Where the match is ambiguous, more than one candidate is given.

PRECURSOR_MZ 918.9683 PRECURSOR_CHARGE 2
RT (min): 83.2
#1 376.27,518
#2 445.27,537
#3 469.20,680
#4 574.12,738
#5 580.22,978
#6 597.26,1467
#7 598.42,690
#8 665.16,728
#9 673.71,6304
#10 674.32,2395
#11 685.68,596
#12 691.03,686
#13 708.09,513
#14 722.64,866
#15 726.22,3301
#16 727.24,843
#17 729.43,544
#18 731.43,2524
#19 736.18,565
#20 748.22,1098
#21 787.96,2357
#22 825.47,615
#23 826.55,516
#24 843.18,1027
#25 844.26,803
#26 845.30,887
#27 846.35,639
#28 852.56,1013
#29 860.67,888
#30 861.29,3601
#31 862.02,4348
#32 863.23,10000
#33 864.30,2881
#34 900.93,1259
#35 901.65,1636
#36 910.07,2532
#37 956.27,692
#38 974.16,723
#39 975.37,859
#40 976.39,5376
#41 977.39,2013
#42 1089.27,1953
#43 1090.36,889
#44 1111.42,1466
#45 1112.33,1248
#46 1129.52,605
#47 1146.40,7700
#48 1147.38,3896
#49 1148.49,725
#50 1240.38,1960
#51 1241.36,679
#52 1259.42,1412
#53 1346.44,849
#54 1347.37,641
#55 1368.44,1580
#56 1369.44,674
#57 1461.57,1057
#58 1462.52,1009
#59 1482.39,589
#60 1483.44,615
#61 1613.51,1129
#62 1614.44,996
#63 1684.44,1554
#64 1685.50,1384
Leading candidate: DFIDSLGLLHEQNMAK[+6.0201]
ID confidence: 0.99
Mods: a heavy SILAC label on K16
Elemental formula: C74[13C]6H127N21O26S
Calculated mass: 1835.9183 Da
Protein match: Eukaryotic translation initiation factor 3 subunit M (Eif3m, Q99JX4)
Ions assigned: y7 (863.23), y10 (1146.40), y12++ (673.71), y8 (976.39), y10 M+1 (1147.38), b8 (861.29), y6 (726.22), y7 M+1 (864.30), parent-H2O++ (910.07), y13++ (731.43), y14++ (787.96), y8 M+1 (977.39), b11 (1240.38), y9 (1089.27), b12 (1368.44), b15 (1684.44), y5 (597.26), b10 (1111.42), y11 (1259.42), b15 M+1 (1685.50), b10 M+1 (1112.33), b14 (1613.51), b7 (748.22), y13 (1461.57), b8-H2O (843.18), y13 M+1 (1462.52), b14 M+1 (1614.44), y5-NH3 (580.22), y9 M+1 (1090.36), y7-H2O (845.30), y12 (1346.44), y6 M+1 (727.24), b9 (974.16), b9-H2O (956.27), y5 M+1 (598.42), b6 (691.03), y4 (469.20), b12 M+1 (1369.44), y12 M+1 (1347.37), b13 M+1 (1483.44), y10-NH3 (1129.52), b13 (1482.39), y6-H2O (708.09)

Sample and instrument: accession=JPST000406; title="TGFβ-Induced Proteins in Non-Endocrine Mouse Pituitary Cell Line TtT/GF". Sample organism: Mus musculus. Experimental condition: strain: TtT/GF; material: cultured cells; silac mix: vehicle (light) and SB431542 TGFβ receptor I inhibitor (heavy); fraction: fraction 3. The digestion used trypsin. What were the spectra measured on? LTQ Orbitrap. Fragments were measured at unit resolution, so match them within 0.5 m/z.